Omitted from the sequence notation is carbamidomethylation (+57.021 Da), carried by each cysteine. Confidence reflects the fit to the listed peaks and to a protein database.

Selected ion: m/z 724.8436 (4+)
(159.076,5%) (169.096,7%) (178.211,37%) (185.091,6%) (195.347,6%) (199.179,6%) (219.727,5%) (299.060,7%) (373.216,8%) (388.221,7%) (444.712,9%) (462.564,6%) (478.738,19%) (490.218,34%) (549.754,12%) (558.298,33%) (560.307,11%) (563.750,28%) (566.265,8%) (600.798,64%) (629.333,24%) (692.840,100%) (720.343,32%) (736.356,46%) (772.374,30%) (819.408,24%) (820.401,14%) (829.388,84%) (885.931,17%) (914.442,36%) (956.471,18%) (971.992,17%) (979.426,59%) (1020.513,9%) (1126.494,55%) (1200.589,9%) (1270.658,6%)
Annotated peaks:
560.307 y_6
720.343 y_7
819.408 y_8
956.471 y_9
478.738 y_9++
1200.589 y_11
600.798 y_11++
692.840 y_13++
736.356 y_14++
829.388 y_16++
885.931 y_17++
169.096 b_2
979.426 b_9
490.218 b_9++
1126.494 b_10
563.750 b_10++
159.076 int(AS)
185.091 int(SP)
Interpretation: [+26.0157]-AASPHSLCEFIDASPSPFHVCATAAAR
How sure: speculative, 30%
Other possibilities: none

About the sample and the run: Taxonomy: Mycolicibacterium smegmatis. Sample details: material: cells; genotype: ApeB-FLAG; treatment: anhydrotetracycline induction; dose: 10 ng/mL anhydrotetracycline; time: stationary phase (24 h); medium: Middlebrook 7H9 with 0.2% glycerol and 0.05% Tween 80; extract: anti-FLAG immunoprecipitation eluate. Proteins were cut into peptides with trypsin. Spectra were recorded on Orbitrap Fusion Lumos using HCD fragmentation.